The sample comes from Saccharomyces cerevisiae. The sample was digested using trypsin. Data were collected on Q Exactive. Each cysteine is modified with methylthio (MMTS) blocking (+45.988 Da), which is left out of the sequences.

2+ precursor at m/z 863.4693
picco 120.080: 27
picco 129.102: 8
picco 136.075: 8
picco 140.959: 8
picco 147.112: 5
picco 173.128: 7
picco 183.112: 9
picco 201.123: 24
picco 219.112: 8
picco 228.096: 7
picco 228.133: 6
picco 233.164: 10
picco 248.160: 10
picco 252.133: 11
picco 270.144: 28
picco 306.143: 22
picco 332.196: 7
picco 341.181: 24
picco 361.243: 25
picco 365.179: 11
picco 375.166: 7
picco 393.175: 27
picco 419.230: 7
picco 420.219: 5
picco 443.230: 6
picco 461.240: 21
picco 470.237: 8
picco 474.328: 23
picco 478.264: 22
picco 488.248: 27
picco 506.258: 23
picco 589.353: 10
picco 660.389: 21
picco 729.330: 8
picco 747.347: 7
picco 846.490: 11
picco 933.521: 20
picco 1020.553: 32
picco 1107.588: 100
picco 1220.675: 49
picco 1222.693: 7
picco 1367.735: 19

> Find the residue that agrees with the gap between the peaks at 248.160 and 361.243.
Here the gap is 113.083, a match for leucine or isoleucine (L/I) with its residue mass of 113.084.

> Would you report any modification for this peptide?
Nope.

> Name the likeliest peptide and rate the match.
{"LSSAFISSSSVADLITK": "99%"}

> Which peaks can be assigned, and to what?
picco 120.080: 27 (imm(F))
picco 129.102: 8 (y1-18)
picco 136.075: 8 (none)
picco 140.959: 8 (none)
picco 147.112: 5 (y1)
picco 173.128: 7 (a2)
picco 183.112: 9 (b2-18)
picco 201.123: 24 (b2)
picco 219.112: 8 (int. AF)
picco 228.096: 7 (none)
picco 228.133: 6 (none)
picco 233.164: 10 (none)
picco 248.160: 10 (y2)
picco 252.133: 11 (none)
picco 270.144: 28 (b3-18)
picco 306.143: 22 (int. SAF)
picco 332.196: 7 (int. AFI)
picco 341.181: 24 (b4-18)
picco 361.243: 25 (y3)
picco 365.179: 11 (none)
picco 375.166: 7 (none)
picco 393.175: 27 (int. SSAF)
picco 419.230: 7 (int. SAFI)
picco 420.219: 5 (none)
picco 443.230: 6 (none)
picco 461.240: 21 (none)
picco 470.237: 8 (none)
picco 474.328: 23 (y4)
picco 478.264: 22 (a5)
picco 488.248: 27 (b5-18)
picco 506.258: 23 (b5)
picco 589.353: 10 (y5)
picco 660.389: 21 (y6)
picco 729.330: 8 (none)
picco 747.347: 7 (none)
picco 846.490: 11 (y8)
picco 933.521: 20 (y9)
picco 1020.553: 32 (y10)
picco 1107.588: 100 (y11)
picco 1220.675: 49 (y12)
picco 1222.693: 7 (none)
picco 1367.735: 19 (y13)

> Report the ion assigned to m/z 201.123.
m/z 201.123 = b2; the first 2 residues (LS), charge 1+.

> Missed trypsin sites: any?
No missed cleavages.

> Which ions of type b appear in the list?
b2 and b5.

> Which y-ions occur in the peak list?
y1, y2, y3, y4, y5, y6, y8, y9, y10, y11, y12 and y13.